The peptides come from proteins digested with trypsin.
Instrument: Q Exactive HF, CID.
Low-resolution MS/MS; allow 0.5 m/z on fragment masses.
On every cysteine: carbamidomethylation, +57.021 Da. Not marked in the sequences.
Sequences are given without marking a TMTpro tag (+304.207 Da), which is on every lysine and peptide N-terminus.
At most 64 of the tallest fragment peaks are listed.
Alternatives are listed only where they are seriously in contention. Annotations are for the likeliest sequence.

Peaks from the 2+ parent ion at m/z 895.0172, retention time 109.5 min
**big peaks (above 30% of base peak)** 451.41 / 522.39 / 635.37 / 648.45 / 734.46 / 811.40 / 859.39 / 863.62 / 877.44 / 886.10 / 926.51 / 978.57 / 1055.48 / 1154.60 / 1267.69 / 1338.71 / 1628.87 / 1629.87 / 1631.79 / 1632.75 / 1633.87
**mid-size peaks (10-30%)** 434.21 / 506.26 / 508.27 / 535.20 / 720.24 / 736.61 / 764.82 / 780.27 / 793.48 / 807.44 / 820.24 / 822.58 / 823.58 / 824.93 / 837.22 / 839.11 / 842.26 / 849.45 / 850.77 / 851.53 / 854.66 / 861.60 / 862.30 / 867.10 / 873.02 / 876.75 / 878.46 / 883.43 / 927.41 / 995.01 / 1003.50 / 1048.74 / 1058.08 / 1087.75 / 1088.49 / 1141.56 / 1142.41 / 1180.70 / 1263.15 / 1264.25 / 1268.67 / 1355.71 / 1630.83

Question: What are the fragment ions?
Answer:
ion	m/z
b1	434.21
y1	451.41
y2	522.39
b2	535.20
y3	635.37
b3	648.45
y4	734.46
b4-H2O	793.48
b4	811.40
y5	863.62
precursor-H2O^2+	886.10
b5	926.51
b5 13C	927.41
y6	978.57
b6	1055.48
y7	1141.56
y7 13C	1142.41
b7	1154.60
b8	1267.69
b8 13C	1268.67
b9	1338.71
y9	1355.71

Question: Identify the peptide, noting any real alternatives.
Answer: ETLYDEVLAK 99%

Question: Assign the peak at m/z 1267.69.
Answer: The ion b8 accounts for m/z 1267.69: the first 8 residues (ETLYDEVL), charge 1+.